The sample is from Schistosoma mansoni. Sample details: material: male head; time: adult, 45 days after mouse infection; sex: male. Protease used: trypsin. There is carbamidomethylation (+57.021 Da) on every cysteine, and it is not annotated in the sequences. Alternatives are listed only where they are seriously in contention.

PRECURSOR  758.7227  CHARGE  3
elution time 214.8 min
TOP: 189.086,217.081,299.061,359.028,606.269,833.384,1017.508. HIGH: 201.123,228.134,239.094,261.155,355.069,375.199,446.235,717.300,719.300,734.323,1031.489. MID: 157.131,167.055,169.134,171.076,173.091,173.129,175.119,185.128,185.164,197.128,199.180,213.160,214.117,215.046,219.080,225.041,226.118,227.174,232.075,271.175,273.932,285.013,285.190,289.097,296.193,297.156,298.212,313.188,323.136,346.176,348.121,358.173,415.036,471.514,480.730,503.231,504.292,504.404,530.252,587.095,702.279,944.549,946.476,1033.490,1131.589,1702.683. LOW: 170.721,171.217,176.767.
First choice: SEMSGNLLQALLAIVQCANNK (almost certain)
Modified residues: only the fixed ones | Formula: C95H164N28O32S2 | Error: -2.0 ppm | Matched intensity: 59% | Bonds covered: 12 of 20 | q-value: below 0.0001 | Precursor neutral mass: 2273.146 Da | Order not shown by the fragments: S1-E2, S4-L7, L8-A10, N20-K21
Peaks accounted for:
int AL 185.128
int IV-CO 185.164
a2 189.086
int LL-CO 199.180
int IV 213.160
b2 217.081
int MS 219.080
int LL 227.174
int NL 228.134
int CA 232.075
y2 261.155
int QC 289.097
int ALL 298.212
int LQA 313.188
b3 348.121
y3-NH3 358.173
y3 375.199
y4 446.235
y5 606.269
b7-NH3 702.279
y6-NH3 717.300
b7 719.300
y6 734.323
y7 833.384
y8 946.476
y9 1017.508
b10 1031.489